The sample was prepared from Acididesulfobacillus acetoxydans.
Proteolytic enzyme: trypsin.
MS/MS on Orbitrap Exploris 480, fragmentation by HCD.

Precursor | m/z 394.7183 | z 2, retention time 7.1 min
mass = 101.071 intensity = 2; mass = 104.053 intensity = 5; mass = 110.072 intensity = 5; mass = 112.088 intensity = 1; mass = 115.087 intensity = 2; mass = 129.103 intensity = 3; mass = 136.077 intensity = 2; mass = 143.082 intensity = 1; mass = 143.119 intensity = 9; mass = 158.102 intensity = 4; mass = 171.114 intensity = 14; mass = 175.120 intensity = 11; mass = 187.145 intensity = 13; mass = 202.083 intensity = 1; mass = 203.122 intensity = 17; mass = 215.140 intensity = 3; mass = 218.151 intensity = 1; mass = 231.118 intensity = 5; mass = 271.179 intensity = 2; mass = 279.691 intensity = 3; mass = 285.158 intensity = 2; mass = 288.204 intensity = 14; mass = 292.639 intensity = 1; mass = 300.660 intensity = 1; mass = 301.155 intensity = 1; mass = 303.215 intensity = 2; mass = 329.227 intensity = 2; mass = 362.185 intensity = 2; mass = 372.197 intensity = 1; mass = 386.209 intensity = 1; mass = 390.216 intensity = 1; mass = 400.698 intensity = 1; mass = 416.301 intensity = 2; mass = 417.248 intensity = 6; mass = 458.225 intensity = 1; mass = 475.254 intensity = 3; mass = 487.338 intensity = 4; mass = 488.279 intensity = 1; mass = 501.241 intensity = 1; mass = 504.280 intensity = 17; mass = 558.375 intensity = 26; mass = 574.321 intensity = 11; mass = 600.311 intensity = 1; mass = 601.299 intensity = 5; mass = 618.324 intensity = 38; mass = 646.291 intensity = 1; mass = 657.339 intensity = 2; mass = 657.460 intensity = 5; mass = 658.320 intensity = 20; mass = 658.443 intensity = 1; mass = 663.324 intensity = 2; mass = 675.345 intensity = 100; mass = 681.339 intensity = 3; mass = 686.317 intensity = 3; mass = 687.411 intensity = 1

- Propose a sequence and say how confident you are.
  LGNSEIR, 0.99

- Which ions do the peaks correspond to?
  175.120	y1
288.204	y2
417.248	y3
504.280	y4
618.324	y5
675.345	y6
171.114	b2
285.158	b3
271.179	y2-NH3
600.311	y5-H2O
601.299	y5-NH3
300.660	y5-H2O 2+
301.155	y5-NH3 2+
657.339	y6-H2O
658.320	y6-NH3
143.119	a2
386.209	precursor-NH3 2+
202.083	internal NS
112.088	imm. R-NH3

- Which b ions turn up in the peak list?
  b2 and b3.

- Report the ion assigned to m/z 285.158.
  That's b3 at m/z 285.158, in other words the first 3 residues (LGN), charge 1+.

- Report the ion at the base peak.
  At m/z 675.345: y6, corresponding to the last 6 residues (GNSEIR), charge 1+.

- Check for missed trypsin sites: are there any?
  Count: 0.